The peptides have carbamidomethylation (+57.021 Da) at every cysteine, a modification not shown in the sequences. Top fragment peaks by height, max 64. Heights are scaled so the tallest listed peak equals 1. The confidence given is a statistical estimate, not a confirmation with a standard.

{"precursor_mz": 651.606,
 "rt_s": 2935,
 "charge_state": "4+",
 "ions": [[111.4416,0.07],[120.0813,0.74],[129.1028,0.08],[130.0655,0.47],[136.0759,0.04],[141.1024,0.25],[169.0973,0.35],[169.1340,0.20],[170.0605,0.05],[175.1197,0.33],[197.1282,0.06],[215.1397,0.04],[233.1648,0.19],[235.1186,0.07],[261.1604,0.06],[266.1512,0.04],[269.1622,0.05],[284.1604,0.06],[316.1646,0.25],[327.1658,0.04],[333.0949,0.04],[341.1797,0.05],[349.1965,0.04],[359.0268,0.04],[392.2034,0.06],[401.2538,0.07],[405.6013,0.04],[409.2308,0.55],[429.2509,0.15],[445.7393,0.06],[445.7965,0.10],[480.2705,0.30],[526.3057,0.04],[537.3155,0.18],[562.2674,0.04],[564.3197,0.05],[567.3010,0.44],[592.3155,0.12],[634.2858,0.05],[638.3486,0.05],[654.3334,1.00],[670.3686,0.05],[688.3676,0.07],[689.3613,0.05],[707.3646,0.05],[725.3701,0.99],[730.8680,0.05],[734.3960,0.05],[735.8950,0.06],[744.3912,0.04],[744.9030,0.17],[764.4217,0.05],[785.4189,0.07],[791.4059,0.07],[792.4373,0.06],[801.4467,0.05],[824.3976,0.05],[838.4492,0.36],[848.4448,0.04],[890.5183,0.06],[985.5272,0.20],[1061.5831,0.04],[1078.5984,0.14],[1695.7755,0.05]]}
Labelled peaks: 120.08 (immonium F), 136.08 (immonium Y), 141.10 (internal AP-28), 169.10 (internal AP), 169.13 (internal PV-28), 175.12 (y1), 197.13 (internal PV), 233.16 (internal LF-28), 235.12 (internal PH), 261.16 (internal LF), 266.15 (internal PVS-18), 284.16 (internal PVS), 392.20 (y3-17), 409.23 (y3), 480.27 (y4), 567.30 (y5), 654.33 (y6), 707.36 (y7-18), 725.37 (y7), 744.39 (b15-18^2), 801.45 (b7-18), 838.45 (y8), 848.44 (y17-18^2), 985.53 (y9)
Peptide: IYSEVKVASTPVSGSLFLASSAPHR (90%)
Theoretical neutral mass: 2602.3755 Da | Matched intensity: 67% | Bond coverage: 8 of 24 | Organism: Homo sapiens | Observed mass: 2602.395 Da | Residues whose order the peaks leave open: I1-L16, P23-H24

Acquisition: The sample was prepared from Homo sapiens. The experiment used HCD for fragmentation.